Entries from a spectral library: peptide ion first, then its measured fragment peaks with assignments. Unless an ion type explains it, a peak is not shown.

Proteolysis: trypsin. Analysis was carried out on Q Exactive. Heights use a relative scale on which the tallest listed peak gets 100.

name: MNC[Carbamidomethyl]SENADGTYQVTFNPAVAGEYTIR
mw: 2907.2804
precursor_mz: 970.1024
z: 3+
ms2:
  - [201.124, 3, "VT internal"]
  - [212.103, 9, "NP internal"]
  - [221.129, 12, "TF-28 internal"]
  - [228.134, 3, "QV internal"]
  - [246.091, 11, "b2"]
  - [249.123, 9, "TF internal"]
  - [262.118, 7, "FN internal"]
  - [268.166, 8, "PAV internal"]
  - [274.104, 2, "DGT internal"]
  - [275.081, 2, "NC[Carbamidomethyl] internal"]
  - [283.140, 3, "NPA internal"]
  - [288.202, 2, "y2"]
  - [292.129, 16, "YQ internal"]
  - [339.202, 2, "PAVA internal"]
  - [363.166, 8, "TFN internal"]
  - [389.251, 5, "y3"]
  - [406.122, 10, "b3"]
  - [491.155, 2, "NC[Carbamidomethyl]SE internal"]
  - [493.154, 2, "b4"]
  - [552.315, 14, "y4"]
  - [604.187, 2, "b5-18"]
  - [622.196, 3, "b5"]
  - [681.357, 3, "y5"]
  - [736.238, 2, "b6"]
  - [738.379, 32, "y6"]
  - [790.249, 3, "b7-17"]
  - [807.275, 9, "b7"]
  - [809.416, 50, "y7"]
  - [908.484, 27, "y8"]
  - [922.303, 6, "b8"]
  - [979.521, 11, "y9"]
  - [1062.360, 9, "b10-18"]
  - [1076.574, 100, "y10"]
  - [1080.370, 8, "b10"]
  - [1172.604, 3, "y11-18"]
  - [1190.618, 31, "y11"]
  - [1225.426, 3, "b11-18"]
  - [1337.685, 15, "y12"]
  - [1371.493, 2, "b12"]
  - [1438.734, 18, "y13"]
  - [1537.805, 4, "y14"]
Reliability: high, 99%

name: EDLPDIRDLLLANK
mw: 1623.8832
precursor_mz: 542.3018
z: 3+
ms2:
  - [129.103, 100, "y1-18"]
  - [130.087, 29, "y1-17"]
  - [147.113, 49, "y1"]
  - [217.082, 16, "a2"]
  - [227.067, 33, "b2-18"]
  - [243.145, 8, "y2-18"]
  - [244.129, 21, "y2-17"]
  - [245.077, 47, "b2"]
  - [261.156, 45, "y2"]
  - [332.193, 32, "y3"]
  - [445.277, 22, "y4"]
  - [528.334, 11, "y9(2+)"]
  - [558.362, 8, "y5"]
  - [597.299, 8, "PDIRD internal"]
  - [634.372, 8, "y11(2+)"]
  - [634.874, 8, "y11(2+)+i"]
  - [710.383, 14, "PDIRDL internal"]
Reliability: high, 99%

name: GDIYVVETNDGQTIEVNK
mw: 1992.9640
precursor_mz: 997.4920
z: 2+
ms2:
  - [147.113, 25, "y1"]
  - [171.149, 8, "VV-28 internal"]
  - [199.144, 7, "VV internal"]
  - [235.144, 32, "YV-28 internal"]
  - [244.129, 8, "y2-17"]
  - [258.145, 12, "a3"]
  - [261.155, 65, "y2"]
  - [263.139, 29, "YV internal"]
  - [277.155, 32, "IY internal"]
  - [286.140, 100, "b3"]
  - [328.187, 8, "VVE internal"]
  - [360.224, 27, "y3"]
  - [376.222, 6, "IYV internal"]
  - [421.208, 40, "a4"]
  - [449.203, 55, "b4"]
  - [471.256, 10, "y4-18"]
  - [489.267, 49, "y4"]
  - [520.276, 33, "a5"]
  - [548.271, 49, "b5"]
  - [602.352, 12, "y5"]
  - [647.339, 14, "b6"]
  - [703.398, 11, "y6"]
  - [888.476, 27, "y8"]
  - [1003.505, 11, "y9"]
  - [1117.543, 10, "y10"]
  - [1218.592, 31, "y11"]
  - [1329.617, 9, "y12-18"]
  - [1347.638, 42, "y12"]
  - [1429.689, 9, "y13-17"]
  - [1446.704, 42, "y13"]
  - [1545.779, 11, "y14"]
Reliability: high, 99%

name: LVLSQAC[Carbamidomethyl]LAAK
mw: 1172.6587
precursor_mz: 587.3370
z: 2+
ms2:
  - [84.045, 9, "Q-17 immonium"]
  - [84.082, 7, "K-17 immonium"]
  - [86.097, 100, "L/I immonium"]
  - [101.071, 4, "Q immonium"]
  - [129.103, 14, "y1-18"]
  - [130.087, 3, "y1-17"]
  - [147.113, 7, "y1"]
  - [185.165, 88, "a2"]
  - [200.139, 2, "y2-18"]
  - [201.123, 8, "y2-17"]
  - [213.160, 47, "b2"]
  - [216.098, 3, "SQ internal"]
  - [218.150, 3, "y2"]
  - [289.187, 11, "y3"]
  - [345.159, 6, "AC[Carbamidomethyl]L internal"]
  - [400.219, 2, "LSQA internal"]
  - [402.271, 4, "y4"]
  - [562.301, 10, "y5"]
  - [633.339, 15, "y6"]
  - [744.370, 6, "y7-17"]
  - [761.399, 6, "y7"]
  - [848.431, 24, "y8"]
  - [961.514, 23, "y9"]
Reliability: high, 99%

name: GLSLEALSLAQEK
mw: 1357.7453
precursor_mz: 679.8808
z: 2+
ms2:
  - [101.072, 6, "Q immonium"]
  - [102.056, 15, "E immonium"]
  - [129.103, 23, "y1-18"]
  - [130.087, 14, "y1-17"]
  - [143.118, 100, "a2"]
  - [147.113, 21, "y1"]
  - [171.113, 71, "b2"]
  - [173.129, 82, "LS-28 internal"]
  - [183.113, 12, "LS-18 internal"]
  - [185.129, 6, "AL internal"]
  - [200.103, 13, "AQ internal"]
  - [201.087, 13, "EA internal"]
  - [201.124, 67, "LS internal"]
  - [215.140, 16, "LE-28 internal"]
  - [240.134, 64, "b3-18"]
  - [243.134, 22, "LE internal"]
  - [254.150, 7, "ALS-18 internal"]
  - [258.109, 11, "QE internal"]
  - [258.145, 73, "b3"]
  - [272.161, 7, "ALS internal"]
  - [276.156, 15, "y2"]
  - [314.171, 14, "LEA internal"]
  - [330.166, 7, "SLE internal"]
  - [353.219, 16, "b4-18"]
  - [386.204, 16, "y3-18"]
  - [387.188, 29, "y3-17"]
  - [401.204, 17, "SLEA internal"]
  - [404.214, 23, "y3"]
  - [475.251, 56, "y4"]
  - [482.263, 5, "b5-18"]
  - [553.298, 12, "b6-18"]
  - [571.309, 6, "b6"]
  - [588.336, 36, "y5"]
  - [675.368, 91, "y6"]
  - [788.452, 55, "y7"]
  - [859.490, 81, "y8"]
  - [970.522, 13, "y9-18"]
  - [988.532, 77, "y9"]
  - [1101.617, 12, "y10"]
  - [1188.649, 20, "y11"]
Reliability: high, 99%

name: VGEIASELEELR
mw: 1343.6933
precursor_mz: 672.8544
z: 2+
ms2:
  - [102.056, 22, "E immonium"]
  - [129.103, 36, "a2"]
  - [157.097, 59, "b2"]
  - [175.119, 19, "y1"]
  - [286.140, 100, "b3"]
  - [288.204, 10, "y2"]
  - [659.373, 20, "y5"]
  - [788.418, 11, "y6"]
  - [875.447, 47, "y7"]
  - [946.485, 94, "y8"]
  - [1059.568, 39, "y9"]
  - [1245.629, 11, "y11"]
Reliability: high, 99%